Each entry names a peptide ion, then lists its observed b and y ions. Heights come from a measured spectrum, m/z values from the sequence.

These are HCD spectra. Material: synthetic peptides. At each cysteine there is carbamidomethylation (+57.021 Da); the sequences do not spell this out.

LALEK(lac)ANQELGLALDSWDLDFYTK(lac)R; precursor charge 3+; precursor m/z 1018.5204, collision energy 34
175.119 60 y1
185.128 34 b2
375.235 23 y2
476.283 44 y3
620.333 13 b11^2
627.371 15 b5
639.346 41 y4
698.408 13 b6
786.414 100 y5
901.441 74 y6
1014.525 74 y7
1069.552 47 b9
1129.552 87 y8
1182.636 16 b10
1239.658 40 b11
1315.632 52 y9
1352.742 13 b12
1402.664 41 y10
1517.691 63 y11
1630.775 24 y12
1701.812 21 y13

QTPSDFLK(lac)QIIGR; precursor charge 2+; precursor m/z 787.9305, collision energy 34
175.119 100 y1
230.114 29 b2
232.140 34 y2
327.166 14 b3
345.224 19 y3
458.309 15 y4
586.367 27 y5
786.483 29 y6
899.567 22 y7
1046.636 38 y8
1161.663 18 y9
1248.695 14 y10
1345.747 93 y11

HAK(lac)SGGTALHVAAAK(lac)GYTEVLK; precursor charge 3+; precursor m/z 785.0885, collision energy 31
147.113 74 y1
209.103 34 b2
260.197 10 y2
359.265 11 y3
409.219 10 b3
448.235 5 b9^2
488.308 7 y4
496.251 5 b4
505.282 7 y8^2
516.765 100 b10^2
566.299 49 b11^2
576.319 4 y10^2
601.817 11 b12^2
637.336 16 b13^2
729.901 21 y13^2
782.379 20 b8
809.440 18 y7
895.463 77 b9
929.507 9 y18^2
973.023 8 y19^2
998.000 10 b19^2
1009.556 27 y8
1032.522 15 b10
1047.534 4 b20^2
1073.081 4 y20^2
1080.594 6 y9
1108.600 9 y21^2
1131.591 8 b11
1151.631 16 y10
1222.668 39 y11
1321.736 17 y12
1344.702 6 b14
1458.795 6 y13

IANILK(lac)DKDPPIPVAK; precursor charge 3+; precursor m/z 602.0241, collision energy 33
147.113 17 y1
185.128 29 b2
218.150 28 y2
299.171 31 b3
317.218 4 y3
361.234 11 y7^2
412.255 9 b4
414.271 81 y4
527.355 2 y5
624.408 13 y6
639.359 2 b11^2
640.366 12 y11^2
696.909 21 y12^2
721.461 100 y7
753.451 8 y13^2
810.472 19 y14^2
836.488 8 y8
845.991 22 y15^2
964.583 5 y9
1079.609 14 y10
1083.604 7 b9
1277.710 10 b11
1279.726 14 y11
1392.810 6 y12